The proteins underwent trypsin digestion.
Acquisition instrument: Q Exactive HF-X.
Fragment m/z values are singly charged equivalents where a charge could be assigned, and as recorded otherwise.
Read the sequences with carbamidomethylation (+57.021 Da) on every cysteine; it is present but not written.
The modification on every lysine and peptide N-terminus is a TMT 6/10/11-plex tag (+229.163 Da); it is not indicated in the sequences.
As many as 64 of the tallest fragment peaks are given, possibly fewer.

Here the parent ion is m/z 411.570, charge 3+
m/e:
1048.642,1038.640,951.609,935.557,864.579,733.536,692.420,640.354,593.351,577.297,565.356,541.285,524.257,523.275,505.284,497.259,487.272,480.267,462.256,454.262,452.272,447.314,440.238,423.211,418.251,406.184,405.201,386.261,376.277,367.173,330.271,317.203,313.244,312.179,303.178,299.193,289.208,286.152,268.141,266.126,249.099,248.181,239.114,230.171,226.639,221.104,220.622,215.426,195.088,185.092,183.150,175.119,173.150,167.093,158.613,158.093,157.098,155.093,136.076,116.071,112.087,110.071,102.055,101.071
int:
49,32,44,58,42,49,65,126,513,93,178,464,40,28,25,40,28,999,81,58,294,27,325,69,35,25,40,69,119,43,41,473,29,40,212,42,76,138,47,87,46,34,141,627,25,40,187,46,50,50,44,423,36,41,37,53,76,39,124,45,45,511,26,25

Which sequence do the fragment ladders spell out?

The 3+ precursor ion, m/z 411.570, has neutral mass 1231.688 Da.

Take water plus a proton (19.018) as the start and read the y series from the C-terminus:
y1 175.119: +156.101 = R
y2 303.178: +128.059 = Q
y3 440.238: +137.060 = H
y4 541.285: +101.047 = T
y5 640.354: +99.069 = V
MH+ exceeds the last y ion by 592.34, corresponding to a gap that this step does not resolve

Reading the b ions from the N-terminus, with a proton (1.007) as the start:
b1 317.203: +316.196 = S with the terminal +229.16
b2 480.267: +163.064 = Y
b3 593.351: +113.084 = L/I
b4 692.420: +99.069 = V

This spectrum was matched to SYLVTHQR, which has a computed mass of 1231.688 Da. The masses do not tell L from I, so that choice is not read from the ladders.

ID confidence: very high
Peaks accounted for: imm Q = 101.071, imm H = 110.071, imm R-NH3 = 112.087, imm Y = 136.076, y1-NH3 = 158.093, y1 = 175.119, y3^2 = 220.622, internal TH-H2O = 221.104, cleaved tag = 230.171, internal TH = 239.114, internal HQ = 266.126, y2-NH3 = 286.152, a1 = 289.208, y2 = 303.178, b1 = 317.203, internal THQ = 367.173, y3-NH3 = 423.211, y3 = 440.238, a2 = 452.272, b2-H2O = 462.256, b2 = 480.267, y4-H2O = 523.275, y4-NH3 = 524.257, y4 = 541.285, a3 = 565.356, b3 = 593.351, y5 = 640.354, b4 = 692.420